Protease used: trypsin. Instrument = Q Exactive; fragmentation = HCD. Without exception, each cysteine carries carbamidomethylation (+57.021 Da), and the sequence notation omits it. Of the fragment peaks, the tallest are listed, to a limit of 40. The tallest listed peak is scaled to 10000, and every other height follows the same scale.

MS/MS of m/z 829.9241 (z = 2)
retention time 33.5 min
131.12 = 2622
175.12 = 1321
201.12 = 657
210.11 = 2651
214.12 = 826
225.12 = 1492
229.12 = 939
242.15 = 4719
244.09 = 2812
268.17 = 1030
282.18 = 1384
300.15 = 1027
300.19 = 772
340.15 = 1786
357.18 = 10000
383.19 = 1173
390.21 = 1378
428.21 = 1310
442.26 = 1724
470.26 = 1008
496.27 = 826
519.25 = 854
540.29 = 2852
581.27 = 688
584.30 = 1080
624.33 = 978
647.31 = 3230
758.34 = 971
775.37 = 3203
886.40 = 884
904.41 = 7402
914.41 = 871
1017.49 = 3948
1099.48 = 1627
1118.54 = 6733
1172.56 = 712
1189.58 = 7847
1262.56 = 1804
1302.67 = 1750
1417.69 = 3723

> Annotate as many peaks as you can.
175.12 [y1 +R] | 390.21 [y3 +NT] | 519.25 [y4 +E] | 647.31 [y6 +GA] | 775.37 [y7 +Q] | 904.41 [y8 +E] | 1017.49 [y9 +I] | 1118.54 [y10 +T] | 1189.58 [y11 +A] | 1302.67 [y12 +I] | 1417.69 [y13 +D] | 242.15 [b2 +LQ] | 357.18 [b3 +D] | 470.26 [b4 +I] | 758.34 [y7-NH3] | 886.40 [y8-H2O] | 1172.56 [y11-NH3] | 225.12 [b2-NH3] | 340.15 [b3-NH3] | 624.33 [b6-H2O] | 442.26 [a4] | 201.12 [int. DI-CO] | 229.12 [int. DI] | 244.09 [int. QD] | 300.15 [int. DIA] | 428.21 [int. QDIA]

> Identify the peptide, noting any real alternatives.
LQDIATIEQGAENTR [secure, 99%]

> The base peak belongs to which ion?
m/z 357.18, ion b3, the first 3 residues (LQD), charge 1+.

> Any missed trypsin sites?
Missed cleavages: none.